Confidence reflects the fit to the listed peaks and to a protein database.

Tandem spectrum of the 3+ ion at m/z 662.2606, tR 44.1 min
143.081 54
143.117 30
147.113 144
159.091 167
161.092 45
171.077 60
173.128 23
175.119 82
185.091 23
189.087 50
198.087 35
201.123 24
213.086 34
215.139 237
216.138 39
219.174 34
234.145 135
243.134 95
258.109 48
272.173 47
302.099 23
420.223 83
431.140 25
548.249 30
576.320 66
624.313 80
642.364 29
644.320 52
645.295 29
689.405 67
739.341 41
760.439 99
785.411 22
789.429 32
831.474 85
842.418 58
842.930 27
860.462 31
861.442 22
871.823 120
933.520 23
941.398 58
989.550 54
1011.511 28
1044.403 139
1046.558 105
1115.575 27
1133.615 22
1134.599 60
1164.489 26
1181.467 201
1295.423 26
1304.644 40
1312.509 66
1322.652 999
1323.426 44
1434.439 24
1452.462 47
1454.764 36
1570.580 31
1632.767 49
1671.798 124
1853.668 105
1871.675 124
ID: IEGDEEMHCSDDGFWSK, probability 99%
Formula: C83H117N21O32S2; Precursor error: -0.8 ppm; Bonds covered: 12 of 16; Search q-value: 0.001; From protein: Complement factor H (CFH, P08603); Species: Homo sapiens; Order not shown by the fragments: G3-D4, S10-D11, G13-F14
Labelled peaks: 147.11 y1 | 234.15 y2 | 420.22 y3 | 624.31 y5 | 739.34 y6 | 941.40 y8 | 1044.40 y9 | 1181.47 y10 | 1312.51 y11 | 1570.58 y13 | 871.82 y15 2+ | 1871.68 y16 | 243.13 b2 | 1853.67 y16-H2O | 215.14 a2 | 302.10 internal EGD | 431.14 internal EGDE | 159.09 W immonium

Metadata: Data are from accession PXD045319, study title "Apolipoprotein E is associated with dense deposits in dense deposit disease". Taxon: Homo sapiens. Sample conditions: material: laser-microdissected glomeruli (FFPE kidney biopsy); clinical group: dense deposit disease. Proteolysis: trypsin.